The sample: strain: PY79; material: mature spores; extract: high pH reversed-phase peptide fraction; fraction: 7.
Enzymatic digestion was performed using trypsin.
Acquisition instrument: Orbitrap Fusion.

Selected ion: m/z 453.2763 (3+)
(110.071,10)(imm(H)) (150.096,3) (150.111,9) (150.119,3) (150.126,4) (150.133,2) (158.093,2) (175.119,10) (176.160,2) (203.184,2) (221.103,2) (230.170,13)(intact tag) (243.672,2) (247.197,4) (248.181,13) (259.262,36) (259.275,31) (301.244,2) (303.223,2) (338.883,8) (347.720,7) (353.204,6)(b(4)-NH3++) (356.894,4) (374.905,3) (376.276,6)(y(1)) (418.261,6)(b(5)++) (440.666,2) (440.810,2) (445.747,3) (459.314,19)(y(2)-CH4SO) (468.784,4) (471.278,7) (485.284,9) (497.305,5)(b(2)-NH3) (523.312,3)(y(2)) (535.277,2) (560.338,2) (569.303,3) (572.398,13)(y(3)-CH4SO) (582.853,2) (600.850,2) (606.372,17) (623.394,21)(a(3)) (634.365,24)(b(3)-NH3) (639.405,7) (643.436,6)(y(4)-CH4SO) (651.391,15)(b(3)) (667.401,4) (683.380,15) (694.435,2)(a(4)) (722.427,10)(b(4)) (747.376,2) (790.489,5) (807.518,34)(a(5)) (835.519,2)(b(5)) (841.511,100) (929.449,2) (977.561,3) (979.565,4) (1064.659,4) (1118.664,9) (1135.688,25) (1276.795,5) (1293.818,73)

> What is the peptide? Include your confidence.
[TMT6plex]-RQHAIM[Oxidation]K[TMT6plex]
Match confidence: good

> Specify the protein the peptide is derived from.
Asparagine--tRNA ligase (asnS, P39772), residues 125 to 131.

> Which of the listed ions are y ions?
y1 and y2.